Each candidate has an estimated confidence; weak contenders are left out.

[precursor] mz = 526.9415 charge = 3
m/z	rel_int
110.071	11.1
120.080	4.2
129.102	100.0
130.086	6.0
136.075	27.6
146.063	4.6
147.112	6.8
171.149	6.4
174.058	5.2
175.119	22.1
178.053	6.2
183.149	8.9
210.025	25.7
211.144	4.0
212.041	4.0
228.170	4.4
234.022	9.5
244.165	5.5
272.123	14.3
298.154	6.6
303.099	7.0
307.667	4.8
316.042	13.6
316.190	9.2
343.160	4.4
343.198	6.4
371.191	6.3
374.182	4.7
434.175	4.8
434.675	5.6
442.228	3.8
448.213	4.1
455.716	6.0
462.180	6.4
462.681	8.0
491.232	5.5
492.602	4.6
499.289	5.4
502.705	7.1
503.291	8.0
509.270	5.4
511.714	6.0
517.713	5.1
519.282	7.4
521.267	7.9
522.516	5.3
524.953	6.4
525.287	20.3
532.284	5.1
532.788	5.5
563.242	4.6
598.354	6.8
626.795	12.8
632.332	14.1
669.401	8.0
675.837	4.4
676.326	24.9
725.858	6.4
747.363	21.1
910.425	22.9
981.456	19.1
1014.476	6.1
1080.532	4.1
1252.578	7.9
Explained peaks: 175.119 is y1 +R | 503.291 is y4 +AKE | 632.332 is y5 +E | 747.363 is y6 +D | 374.182 is y6++ | 910.425 is y7 +Y | 455.716 is y7++ | 981.456 is y8 +A | 491.232 is y8++ | 1080.532 is y9 +V | 1252.578 is y11 +GD | 626.795 is y11++ | 676.326 is y12++ +V | 725.858 is y13++ +V | 228.170 is b2 +KV | 499.289 is b5 +VGD | 598.354 is b6 +V | 669.401 is b7 +A | 307.667 is y5-H2O++ | 211.144 is b2-NH3 | 521.267 is precursor-NH3+++ | 272.123 is internal VGD | 343.160 is internal GDVA | 371.191 is internal VVGD | 136.075 is imm. Y
Ranking:
#1 KVVGDVAYDEAKER: 99%
Modified residues: none
Bonds covered: 10 of 13
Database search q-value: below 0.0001
Order not fixed by the main ion series: G4-D5, A11-E13

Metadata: Species listed for the study: Homo sapiens and Mus musculus. The digest was prepared with trypsin. Note that the instrument was Q Exactive.